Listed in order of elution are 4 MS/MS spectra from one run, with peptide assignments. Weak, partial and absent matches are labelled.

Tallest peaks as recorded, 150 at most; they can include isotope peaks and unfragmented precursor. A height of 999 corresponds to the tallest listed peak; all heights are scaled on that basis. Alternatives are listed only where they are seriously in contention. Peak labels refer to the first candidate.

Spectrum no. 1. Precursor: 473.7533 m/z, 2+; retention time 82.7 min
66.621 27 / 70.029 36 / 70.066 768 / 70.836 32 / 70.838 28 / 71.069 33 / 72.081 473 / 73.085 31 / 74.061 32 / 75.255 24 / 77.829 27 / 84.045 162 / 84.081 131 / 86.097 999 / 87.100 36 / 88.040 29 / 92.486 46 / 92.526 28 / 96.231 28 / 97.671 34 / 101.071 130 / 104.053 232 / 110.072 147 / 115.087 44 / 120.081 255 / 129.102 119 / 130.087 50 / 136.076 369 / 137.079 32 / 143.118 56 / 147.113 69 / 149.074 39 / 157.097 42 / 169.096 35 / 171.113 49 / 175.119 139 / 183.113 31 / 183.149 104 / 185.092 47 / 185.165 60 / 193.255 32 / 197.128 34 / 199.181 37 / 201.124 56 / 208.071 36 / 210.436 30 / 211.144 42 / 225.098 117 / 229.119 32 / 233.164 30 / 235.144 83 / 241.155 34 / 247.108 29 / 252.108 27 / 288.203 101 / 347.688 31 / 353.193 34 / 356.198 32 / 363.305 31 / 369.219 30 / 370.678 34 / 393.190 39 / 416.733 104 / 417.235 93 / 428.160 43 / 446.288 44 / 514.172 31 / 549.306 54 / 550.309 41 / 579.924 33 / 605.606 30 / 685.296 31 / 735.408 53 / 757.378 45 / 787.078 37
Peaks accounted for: no ion series assigned
Possible sequences: no confident match

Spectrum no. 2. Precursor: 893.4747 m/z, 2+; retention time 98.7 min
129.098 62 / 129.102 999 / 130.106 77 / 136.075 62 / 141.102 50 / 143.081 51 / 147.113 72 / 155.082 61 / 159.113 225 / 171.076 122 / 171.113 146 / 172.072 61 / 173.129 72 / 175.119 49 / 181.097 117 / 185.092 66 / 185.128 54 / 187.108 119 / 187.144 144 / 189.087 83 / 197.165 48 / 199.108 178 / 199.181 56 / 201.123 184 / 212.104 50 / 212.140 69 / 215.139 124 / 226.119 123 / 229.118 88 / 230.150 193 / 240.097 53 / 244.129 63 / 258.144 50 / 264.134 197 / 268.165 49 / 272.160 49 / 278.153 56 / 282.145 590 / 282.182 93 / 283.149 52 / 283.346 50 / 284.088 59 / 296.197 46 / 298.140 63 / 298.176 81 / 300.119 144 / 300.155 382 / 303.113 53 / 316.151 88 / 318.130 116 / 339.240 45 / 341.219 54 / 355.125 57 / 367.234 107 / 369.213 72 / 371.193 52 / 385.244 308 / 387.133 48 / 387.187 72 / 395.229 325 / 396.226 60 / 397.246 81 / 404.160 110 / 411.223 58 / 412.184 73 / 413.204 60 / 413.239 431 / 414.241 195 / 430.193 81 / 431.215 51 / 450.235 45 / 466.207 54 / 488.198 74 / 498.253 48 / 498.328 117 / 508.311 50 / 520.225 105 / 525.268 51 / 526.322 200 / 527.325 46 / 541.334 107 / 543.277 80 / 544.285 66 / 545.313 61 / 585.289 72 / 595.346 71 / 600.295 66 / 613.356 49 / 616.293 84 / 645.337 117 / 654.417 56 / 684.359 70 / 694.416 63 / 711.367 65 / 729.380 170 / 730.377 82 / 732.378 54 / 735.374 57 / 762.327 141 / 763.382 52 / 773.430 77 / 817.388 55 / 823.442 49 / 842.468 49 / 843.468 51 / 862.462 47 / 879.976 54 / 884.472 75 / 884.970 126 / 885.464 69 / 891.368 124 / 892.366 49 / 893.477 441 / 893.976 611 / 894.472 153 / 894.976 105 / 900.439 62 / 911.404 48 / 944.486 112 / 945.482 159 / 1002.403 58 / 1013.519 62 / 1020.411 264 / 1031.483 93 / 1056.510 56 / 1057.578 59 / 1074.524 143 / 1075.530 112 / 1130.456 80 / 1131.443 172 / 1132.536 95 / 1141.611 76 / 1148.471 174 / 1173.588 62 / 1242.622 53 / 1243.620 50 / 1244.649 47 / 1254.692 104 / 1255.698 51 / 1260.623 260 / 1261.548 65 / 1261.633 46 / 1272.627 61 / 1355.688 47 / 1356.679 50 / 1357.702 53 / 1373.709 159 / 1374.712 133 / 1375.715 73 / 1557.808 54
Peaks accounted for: no ion series assigned
Possible sequences: unassigned

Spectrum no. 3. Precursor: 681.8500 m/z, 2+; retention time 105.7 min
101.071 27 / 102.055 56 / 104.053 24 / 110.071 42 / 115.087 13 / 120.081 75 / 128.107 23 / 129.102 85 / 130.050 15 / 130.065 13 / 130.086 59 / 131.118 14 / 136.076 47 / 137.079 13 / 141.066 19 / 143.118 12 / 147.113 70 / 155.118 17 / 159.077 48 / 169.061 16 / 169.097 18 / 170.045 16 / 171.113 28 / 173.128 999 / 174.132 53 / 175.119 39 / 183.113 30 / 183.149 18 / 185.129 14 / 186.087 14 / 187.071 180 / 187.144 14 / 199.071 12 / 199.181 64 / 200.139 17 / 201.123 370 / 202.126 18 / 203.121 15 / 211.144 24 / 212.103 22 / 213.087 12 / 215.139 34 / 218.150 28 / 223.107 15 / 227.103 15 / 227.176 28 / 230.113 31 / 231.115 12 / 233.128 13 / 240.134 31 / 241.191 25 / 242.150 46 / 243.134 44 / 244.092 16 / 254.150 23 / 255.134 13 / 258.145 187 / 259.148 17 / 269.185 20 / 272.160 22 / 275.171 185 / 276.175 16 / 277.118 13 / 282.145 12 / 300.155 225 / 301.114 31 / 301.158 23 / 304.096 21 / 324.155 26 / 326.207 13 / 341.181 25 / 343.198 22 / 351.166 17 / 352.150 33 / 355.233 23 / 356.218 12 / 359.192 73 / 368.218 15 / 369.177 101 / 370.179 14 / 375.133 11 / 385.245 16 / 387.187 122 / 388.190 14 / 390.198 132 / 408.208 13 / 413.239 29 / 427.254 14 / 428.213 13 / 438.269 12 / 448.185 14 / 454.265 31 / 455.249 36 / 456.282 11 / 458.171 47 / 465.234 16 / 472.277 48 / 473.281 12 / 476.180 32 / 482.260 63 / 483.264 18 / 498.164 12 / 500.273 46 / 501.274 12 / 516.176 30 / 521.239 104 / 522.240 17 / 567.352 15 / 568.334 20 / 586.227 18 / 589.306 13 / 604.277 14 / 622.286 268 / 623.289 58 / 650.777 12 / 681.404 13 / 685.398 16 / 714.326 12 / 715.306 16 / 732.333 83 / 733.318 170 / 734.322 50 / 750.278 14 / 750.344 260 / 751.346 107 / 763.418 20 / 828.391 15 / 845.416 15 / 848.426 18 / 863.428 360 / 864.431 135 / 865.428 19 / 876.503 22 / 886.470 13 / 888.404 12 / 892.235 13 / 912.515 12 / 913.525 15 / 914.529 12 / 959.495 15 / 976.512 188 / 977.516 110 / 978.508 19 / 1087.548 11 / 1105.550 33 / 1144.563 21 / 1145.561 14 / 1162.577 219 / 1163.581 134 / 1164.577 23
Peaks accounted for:
- imm(Q), 101.071
- imm(E), 102.055
- imm(M), 104.053
- y1-H2O, 129.102
- y1-NH3, 130.086
- y1, 147.113
- a2, 173.128
- a2 M+1, 174.132
- b2-H2O, 183.113
- b2, 201.123
- b2 M+1, 202.126
- b3-H2O, 240.134
- b3, 258.145
- b3 M+1, 259.148
- int(LGE-H2O), 282.145
- int(LGE), 300.155
- int(LGE) M+1, 301.158
- a4, 359.192
- b4-H2O, 369.177
- b4-H2O M+1, 370.179
- b4, 387.187
- b4 M+1, 388.190
- int(LGEQ), 428.213
- y8-NH3, 959.495
- y8, 976.512
- y8 M+1, 977.516
- b10, 1087.548
- y9, 1105.550
- y10-H2O, 1144.563
- y10-H2O M+1, 1145.561
- y10, 1162.577
- y10 M+1, 1163.581
- y10 M+2, 1164.577
Possible sequences:
1. SLGEQKEALMEK - 45%

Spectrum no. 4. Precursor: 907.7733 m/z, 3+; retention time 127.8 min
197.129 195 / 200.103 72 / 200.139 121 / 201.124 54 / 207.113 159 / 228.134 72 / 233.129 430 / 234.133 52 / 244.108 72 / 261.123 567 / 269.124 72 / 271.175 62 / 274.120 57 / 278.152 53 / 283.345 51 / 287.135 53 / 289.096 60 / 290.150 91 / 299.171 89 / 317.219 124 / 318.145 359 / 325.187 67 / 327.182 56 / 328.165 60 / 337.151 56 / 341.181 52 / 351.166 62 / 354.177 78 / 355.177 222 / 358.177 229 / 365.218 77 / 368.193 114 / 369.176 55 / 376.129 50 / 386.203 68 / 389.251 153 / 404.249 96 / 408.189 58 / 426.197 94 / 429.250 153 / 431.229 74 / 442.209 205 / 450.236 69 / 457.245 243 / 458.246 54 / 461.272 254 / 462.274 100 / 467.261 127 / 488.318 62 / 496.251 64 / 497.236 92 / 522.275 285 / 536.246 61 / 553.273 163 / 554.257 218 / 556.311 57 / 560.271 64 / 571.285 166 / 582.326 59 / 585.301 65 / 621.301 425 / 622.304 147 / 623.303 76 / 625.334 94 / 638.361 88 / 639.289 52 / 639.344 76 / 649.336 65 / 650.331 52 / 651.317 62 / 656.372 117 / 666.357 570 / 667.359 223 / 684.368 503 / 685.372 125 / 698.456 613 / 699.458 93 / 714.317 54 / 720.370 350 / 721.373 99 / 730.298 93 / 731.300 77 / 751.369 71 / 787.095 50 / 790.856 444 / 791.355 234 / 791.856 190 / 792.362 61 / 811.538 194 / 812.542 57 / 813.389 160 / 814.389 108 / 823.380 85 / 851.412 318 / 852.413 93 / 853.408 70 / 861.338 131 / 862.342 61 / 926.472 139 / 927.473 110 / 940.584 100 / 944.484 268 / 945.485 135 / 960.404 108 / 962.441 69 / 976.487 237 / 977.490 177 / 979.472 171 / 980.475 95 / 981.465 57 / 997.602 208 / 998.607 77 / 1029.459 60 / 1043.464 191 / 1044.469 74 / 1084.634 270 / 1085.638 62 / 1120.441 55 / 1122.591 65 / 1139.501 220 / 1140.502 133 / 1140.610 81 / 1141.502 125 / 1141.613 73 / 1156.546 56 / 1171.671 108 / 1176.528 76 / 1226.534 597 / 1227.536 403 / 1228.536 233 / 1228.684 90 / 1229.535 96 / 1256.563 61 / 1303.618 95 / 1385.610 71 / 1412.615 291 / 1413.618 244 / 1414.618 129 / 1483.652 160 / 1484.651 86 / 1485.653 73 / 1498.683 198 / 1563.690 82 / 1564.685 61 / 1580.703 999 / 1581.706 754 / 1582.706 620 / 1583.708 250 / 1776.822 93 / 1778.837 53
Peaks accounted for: no ion series assigned
Possible sequences: none found

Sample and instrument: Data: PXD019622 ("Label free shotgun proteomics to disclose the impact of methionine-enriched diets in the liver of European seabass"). The sample was obtained from Dicentrarchus labrax. Liver protein extracted in urea/thiourea/CHAPS, 2-D cleanup, SP3 preparation, Trypsin/LysC digestion; nanoLC on 50 cm C18 EASY-Spray column coupled to Q Exactive, positive DDA top-10 HCD; TOP3 precursor-intensity label-free quantification. Experimental condition: material: liver; time: 85 days of feeding. Protease used: trypsin. Spectra from Q Exactive.